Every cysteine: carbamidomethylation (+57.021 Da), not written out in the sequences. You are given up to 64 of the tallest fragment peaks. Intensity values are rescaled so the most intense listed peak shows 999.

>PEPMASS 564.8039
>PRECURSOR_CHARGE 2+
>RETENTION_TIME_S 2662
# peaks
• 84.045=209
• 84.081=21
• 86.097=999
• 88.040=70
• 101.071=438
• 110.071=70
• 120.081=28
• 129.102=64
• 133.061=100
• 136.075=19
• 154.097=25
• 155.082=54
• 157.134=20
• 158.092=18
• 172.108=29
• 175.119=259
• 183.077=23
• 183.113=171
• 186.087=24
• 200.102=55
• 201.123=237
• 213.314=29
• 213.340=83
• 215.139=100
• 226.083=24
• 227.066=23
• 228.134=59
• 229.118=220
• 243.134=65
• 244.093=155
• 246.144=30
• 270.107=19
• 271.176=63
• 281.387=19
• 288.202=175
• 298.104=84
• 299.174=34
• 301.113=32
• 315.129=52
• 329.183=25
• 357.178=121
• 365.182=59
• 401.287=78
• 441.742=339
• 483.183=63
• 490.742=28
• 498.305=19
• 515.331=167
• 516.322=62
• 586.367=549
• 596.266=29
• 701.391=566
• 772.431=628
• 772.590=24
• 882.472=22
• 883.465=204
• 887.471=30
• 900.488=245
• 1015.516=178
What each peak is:
y1	175.119
y2	288.202
y3	401.287
y4	515.331
y5	586.367
y6	701.391
y7	772.431
y8	900.488
y9	1015.516
b2	229.118
b3	357.178
y1-NH3	158.092
y2-NH3	271.176
y4-NH3	498.305
y8-H2O	882.472
y8-NH3	883.465
y8-H2O 2+	441.742
b6-H2O	596.266
a2	201.123
a3	329.183
QA-CO internal	172.108
AN internal	186.087
QA internal	200.102
NI internal	228.134
DQ internal	244.093
ANI internal	299.174
DAN internal	301.113
DQA internal	315.129
immonium Q-NH3	84.045
immonium L/I	86.097
immonium D	88.040
immonium Q	101.071
Possible sequences:
  LDQADANIIR: 0.75
  IDQADANIIR: 0.25
Neutral mass: 1127.593 Da

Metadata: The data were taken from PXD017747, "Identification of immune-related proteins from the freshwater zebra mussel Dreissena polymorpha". Source organism: Dreissena polymorpha. The proteins were cleaved with trypsin. The spectra were recorded on Q Exactive HF.